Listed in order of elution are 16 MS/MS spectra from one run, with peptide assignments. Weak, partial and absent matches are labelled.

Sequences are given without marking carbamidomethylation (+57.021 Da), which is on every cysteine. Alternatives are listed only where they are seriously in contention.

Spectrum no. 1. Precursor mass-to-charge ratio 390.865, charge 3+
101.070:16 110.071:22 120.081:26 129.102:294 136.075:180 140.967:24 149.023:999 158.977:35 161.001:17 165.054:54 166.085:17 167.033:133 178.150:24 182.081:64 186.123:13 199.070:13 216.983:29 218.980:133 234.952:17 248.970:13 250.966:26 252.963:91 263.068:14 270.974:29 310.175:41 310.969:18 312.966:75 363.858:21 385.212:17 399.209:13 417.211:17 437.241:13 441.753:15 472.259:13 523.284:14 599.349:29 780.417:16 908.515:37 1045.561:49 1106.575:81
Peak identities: none made
Peptide candidates: no peptide assigned

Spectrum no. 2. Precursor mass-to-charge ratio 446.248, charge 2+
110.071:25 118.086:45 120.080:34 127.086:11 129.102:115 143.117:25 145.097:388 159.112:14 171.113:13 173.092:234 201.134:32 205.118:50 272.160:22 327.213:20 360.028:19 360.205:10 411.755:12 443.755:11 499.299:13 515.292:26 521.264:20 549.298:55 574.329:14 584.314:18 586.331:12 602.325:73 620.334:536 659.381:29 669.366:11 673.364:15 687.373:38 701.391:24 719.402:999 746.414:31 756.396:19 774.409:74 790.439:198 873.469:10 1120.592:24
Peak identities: none made
Peptide candidates: none found

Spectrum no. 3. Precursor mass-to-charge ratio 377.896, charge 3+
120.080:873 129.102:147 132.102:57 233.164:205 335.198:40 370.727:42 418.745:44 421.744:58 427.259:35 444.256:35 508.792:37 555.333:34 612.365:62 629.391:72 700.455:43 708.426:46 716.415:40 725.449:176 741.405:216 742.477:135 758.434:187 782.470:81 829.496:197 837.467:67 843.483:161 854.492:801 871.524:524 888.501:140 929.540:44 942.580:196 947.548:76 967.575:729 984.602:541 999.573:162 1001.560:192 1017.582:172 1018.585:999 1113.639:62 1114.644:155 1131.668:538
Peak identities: 132.10 (y1), 742.48 (y6), 871.52 (y7), 984.60 (y8), 929.54 (b7), 725.45 (y6-NH3), 854.49 (y7-NH3), 427.26 (y7-H2O 2+), 967.58 (y8-NH3), 233.16 (a2), 1131.67 (parent), 120.08 (imm(F))
Peptide candidates:
- FIEARRRAL	highly likely

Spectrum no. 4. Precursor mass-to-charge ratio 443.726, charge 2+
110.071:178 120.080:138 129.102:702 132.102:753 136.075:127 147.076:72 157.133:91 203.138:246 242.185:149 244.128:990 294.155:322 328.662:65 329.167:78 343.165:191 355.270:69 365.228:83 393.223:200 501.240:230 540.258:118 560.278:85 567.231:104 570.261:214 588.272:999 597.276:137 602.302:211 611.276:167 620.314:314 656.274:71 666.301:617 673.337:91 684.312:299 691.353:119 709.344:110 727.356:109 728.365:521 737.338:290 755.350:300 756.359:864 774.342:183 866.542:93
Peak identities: 132.10 (y1), 203.14 (y2), 294.16 (b3), 393.22 (b4), 540.26 (b5), 597.28 (b6), 684.31 (b7), 755.35 (b8), 620.31 (b7-CH4SO), 666.30 (b7-H2O), 691.35 (b8-CH4SO), 737.34 (b8-H2O), 129.10 (a2), 365.23 (a4), 727.36 (a8), 110.07 (imm(H))
Peptide candidates:
- VGHVM(ox)GSAL	almost certain

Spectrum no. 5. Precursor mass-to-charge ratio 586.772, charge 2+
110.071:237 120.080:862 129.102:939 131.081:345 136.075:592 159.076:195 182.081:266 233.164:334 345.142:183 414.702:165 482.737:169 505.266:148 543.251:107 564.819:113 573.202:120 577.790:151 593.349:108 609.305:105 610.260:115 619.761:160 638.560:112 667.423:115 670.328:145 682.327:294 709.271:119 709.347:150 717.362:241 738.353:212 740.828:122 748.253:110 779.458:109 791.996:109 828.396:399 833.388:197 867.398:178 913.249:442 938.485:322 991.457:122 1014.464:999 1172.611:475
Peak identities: 182.08 (y1), 345.14 (y2), 610.26 (y4), 738.35 (y5), 867.40 (y6), 1014.46 (y7), 543.25 (y8 2+), 159.08 (b2), 828.40 (b7), 414.70 (b7 2+), 991.46 (b8), 682.33 (b6-H2O), 131.08 (a2), 110.07 (imm(H)), 120.08 (imm(F)), 136.08 (imm(Y))
Peptide candidates:
- SAFEKHQYY	almost certain

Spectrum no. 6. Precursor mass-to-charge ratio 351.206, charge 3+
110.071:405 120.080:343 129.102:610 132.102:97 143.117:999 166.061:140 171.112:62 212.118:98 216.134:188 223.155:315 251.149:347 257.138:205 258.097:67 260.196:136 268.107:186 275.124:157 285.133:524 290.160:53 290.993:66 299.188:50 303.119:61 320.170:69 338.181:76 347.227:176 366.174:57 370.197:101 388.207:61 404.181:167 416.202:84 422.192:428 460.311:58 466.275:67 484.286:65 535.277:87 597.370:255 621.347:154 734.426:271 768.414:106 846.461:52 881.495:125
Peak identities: 132.10 (y1), 260.20 (y2), 347.23 (y3), 460.31 (y4), 597.37 (y5), 299.19 (y5 2+), 734.43 (y6), 881.50 (y7), 171.11 (b2), 143.12 (a2), 320.17 (internal HIS-H2O), 338.18 (internal HIS), 388.21 (internal HHI), 422.19 (internal FHH), 466.28 (internal HISK), 535.28 (internal LFHH), 110.07 (imm(H)), 120.08 (imm(F))
Peptide candidates:
- GLFHHISKL	almost certain

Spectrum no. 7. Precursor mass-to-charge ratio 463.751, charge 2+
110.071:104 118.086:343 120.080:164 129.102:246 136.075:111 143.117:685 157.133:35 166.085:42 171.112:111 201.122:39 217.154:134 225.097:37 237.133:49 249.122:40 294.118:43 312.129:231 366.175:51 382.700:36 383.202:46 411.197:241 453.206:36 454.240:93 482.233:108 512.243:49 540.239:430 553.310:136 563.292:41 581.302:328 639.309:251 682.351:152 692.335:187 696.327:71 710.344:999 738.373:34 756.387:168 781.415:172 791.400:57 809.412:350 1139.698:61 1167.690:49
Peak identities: 118.09 (y1), 217.15 (y2), 756.39 (y7), 171.11 (b2), 482.23 (b5), 581.30 (b6), 710.34 (b7), 809.41 (b8), 738.37 (y7-H2O), 563.29 (b6-H2O), 692.34 (b7-H2O), 791.40 (b8-H2O), 143.12 (a2), 454.24 (a5), 553.31 (a6), 682.35 (a7), 781.42 (a8), 201.12 (internal LS), 225.10 (internal SH), 237.13 (internal HV), 294.12 (internal SSH-H2O), 312.13 (internal SSH), 366.18 (internal HVE), 411.20 (internal SSHV), 453.21 (internal SHVE), 110.07 (imm(H))
Peptide candidates:
- GLSSHVEVV	highly likely

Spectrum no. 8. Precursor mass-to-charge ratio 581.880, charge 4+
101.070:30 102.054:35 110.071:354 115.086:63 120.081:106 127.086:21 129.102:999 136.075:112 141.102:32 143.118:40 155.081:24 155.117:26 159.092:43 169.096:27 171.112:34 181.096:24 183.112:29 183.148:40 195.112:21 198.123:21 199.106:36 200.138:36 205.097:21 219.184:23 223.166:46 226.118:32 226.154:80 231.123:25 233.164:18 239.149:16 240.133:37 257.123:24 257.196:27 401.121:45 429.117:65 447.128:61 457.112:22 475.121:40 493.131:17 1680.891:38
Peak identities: none made
Peptide candidates: no reliable match

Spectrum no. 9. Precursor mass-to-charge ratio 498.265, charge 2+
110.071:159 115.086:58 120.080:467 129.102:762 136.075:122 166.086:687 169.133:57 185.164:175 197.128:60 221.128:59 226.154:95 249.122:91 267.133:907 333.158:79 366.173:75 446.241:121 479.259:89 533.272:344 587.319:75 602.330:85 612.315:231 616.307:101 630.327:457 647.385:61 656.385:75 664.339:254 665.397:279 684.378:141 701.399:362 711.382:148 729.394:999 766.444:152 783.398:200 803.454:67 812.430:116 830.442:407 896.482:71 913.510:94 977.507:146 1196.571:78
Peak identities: 166.09 (y1), 267.13 (y2), 333.16 (b3), 446.24 (b4), 533.27 (b5), 630.33 (b6), 729.39 (b7), 830.44 (b8), 249.12 (y2-H2O), 612.32 (b6-H2O), 665.40 (b7-CH4SO), 711.38 (b7-H2O), 766.44 (b8-CH4SO), 812.43 (b8-H2O), 602.33 (a6), 701.40 (a7), 169.13 (internal PV-CO), 197.13 (internal PV), 120.08 (imm(F))
Peptide candidates:
- M(ox)GKISPVTF	almost certain

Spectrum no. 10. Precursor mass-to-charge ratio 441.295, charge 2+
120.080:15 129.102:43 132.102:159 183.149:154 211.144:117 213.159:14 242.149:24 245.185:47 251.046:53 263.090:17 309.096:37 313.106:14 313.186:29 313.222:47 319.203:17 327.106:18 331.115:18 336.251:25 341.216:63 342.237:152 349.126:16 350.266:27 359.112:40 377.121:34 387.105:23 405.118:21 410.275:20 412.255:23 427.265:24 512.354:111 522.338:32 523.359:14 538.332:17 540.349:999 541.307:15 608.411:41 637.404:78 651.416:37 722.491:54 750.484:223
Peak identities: 132.10 (y1), 245.19 (y2), 342.24 (y3), 313.22 (b3), 540.35 (b6), 637.40 (b7), 319.20 (b7 2+), 750.48 (b8), 522.34 (b6-H2O), 512.35 (a6), 722.49 (a8), 183.15 (internal PL-CO), 211.14 (internal PL), 242.15 (internal AIG), 313.19 (internal AIGA), 341.22 (internal IGAV)
Peptide candidates:
- KAIGAVPLI	about even
- LKANLPLL	about even
The evidence is split between these peptides.

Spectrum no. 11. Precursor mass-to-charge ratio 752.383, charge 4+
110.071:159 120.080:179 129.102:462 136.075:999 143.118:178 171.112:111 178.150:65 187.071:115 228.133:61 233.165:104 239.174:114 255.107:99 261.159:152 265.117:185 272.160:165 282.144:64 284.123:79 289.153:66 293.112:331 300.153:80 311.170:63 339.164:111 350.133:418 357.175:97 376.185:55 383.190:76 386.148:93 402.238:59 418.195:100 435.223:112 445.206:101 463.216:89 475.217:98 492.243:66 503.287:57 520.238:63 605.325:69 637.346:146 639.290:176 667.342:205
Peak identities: none made
Peptide candidates: unidentified

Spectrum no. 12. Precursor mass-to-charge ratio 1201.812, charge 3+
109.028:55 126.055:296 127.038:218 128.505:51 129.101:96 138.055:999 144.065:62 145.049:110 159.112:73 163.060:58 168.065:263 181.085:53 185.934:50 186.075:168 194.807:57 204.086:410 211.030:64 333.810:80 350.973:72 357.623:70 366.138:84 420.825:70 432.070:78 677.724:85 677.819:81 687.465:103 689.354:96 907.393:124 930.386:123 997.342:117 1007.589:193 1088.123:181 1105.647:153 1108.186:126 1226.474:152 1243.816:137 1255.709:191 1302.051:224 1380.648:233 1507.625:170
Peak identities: none made
Peptide candidates: not identified

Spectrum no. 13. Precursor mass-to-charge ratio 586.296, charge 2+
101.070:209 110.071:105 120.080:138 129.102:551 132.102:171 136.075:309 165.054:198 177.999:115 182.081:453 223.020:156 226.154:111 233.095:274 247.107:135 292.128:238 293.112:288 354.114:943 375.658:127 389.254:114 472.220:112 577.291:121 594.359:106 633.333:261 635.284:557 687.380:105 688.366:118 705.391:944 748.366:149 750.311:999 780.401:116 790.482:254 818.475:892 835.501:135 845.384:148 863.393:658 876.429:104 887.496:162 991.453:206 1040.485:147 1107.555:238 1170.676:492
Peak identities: none made
Peptide candidates: not identified

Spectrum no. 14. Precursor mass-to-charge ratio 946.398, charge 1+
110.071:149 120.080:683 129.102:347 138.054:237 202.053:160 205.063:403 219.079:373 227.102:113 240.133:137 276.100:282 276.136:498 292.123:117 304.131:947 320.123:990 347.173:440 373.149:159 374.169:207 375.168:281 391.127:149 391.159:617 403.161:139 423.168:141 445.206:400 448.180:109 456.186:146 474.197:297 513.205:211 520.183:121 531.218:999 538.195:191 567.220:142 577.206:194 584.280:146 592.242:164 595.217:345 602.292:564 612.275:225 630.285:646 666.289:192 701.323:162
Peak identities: 320.12 (b3), 391.16 (b4), 538.20 (b5), 595.22 (b6), 373.15 (b4-H2O), 474.20 (b5-CH4SO), 520.18 (b5-H2O), 531.22 (b6-CH4SO), 577.21 (b6-H2O), 630.29 (b7-CH4SO), 701.32 (b8-CH4SO), 292.12 (a3), 567.22 (a6), 276.10 (internal AM(ox)G), 276.14 (internal GFA), 304.13 (internal M(ox)GV), 375.17 (internal AM(ox)GV), 423.17 (internal GFAM(ox)), 120.08 (imm(F))
Peptide candidates:
- DGFAM(ox)GVAY	highly likely

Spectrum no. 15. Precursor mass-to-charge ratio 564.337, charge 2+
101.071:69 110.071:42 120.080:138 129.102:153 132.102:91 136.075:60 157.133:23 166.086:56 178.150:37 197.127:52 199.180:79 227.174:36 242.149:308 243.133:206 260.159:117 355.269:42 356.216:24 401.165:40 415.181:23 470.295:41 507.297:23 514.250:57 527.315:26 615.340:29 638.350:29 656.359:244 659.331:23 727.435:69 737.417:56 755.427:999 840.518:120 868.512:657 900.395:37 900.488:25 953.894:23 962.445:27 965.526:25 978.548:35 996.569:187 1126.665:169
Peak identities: 132.10 (y1), 260.16 (y2), 401.17 (b4), 514.25 (b5), 755.43 (b7), 868.51 (b8), 996.57 (b9), 242.15 (y2-H2O), 243.13 (y2-NH3), 356.22 (y3-NH3), 737.42 (b7-H2O), 727.44 (a7), 840.52 (a8), 199.18 (internal LL-CO), 227.17 (internal LL), 355.27 (internal LLK), 470.30 (internal DLLK), 101.07 (imm(Q))
Peptide candidates:
- DLGDLLKIQL	more likely than not
- DLGDLKLIQL	less likely
The peaks leave doubt about the order of one residue pair.

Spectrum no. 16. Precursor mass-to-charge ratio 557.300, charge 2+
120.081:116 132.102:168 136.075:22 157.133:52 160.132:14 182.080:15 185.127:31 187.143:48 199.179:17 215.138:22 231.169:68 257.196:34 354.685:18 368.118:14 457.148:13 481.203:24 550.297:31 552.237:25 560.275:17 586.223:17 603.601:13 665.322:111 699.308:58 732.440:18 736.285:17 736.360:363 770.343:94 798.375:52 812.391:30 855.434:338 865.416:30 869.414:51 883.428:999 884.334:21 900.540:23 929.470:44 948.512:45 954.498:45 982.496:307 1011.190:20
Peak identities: 132.10 (y1), 231.17 (y2), 929.47 (y8), 185.13 (b2), 550.30 (b5), 665.32 (b6), 736.36 (b7), 883.43 (b8), 982.50 (b9), 798.38 (y7-H2O), 865.42 (b8-H2O), 157.13 (a2), 855.43 (a8), 954.50 (a9), 368.12 (internal DHD), 481.20 (internal LDHD), 120.08 (imm(F))
Peptide candidates:
- ALLDHDAFVL	highly likely

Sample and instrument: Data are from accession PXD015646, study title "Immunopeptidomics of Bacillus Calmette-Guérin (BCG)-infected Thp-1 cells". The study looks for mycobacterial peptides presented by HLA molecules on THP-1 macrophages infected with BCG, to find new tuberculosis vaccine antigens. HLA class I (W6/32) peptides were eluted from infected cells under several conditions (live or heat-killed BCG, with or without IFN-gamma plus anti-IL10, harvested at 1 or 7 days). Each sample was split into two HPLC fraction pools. Conditions of this sample: organism: Homo sapiens infected with Mycobacterium bovis BCG; strain: THP-1; material: macrophage-like cells (PMA-differentiated); treatment: infection with BCG-GFP; extract: HLA class I-bound peptides (W6/32 immunoprecipitation); fraction: pooled even HPLC fractions. Enzyme: none (no digestion step). Instrument of acquisition: Orbitrap Fusion Lumos.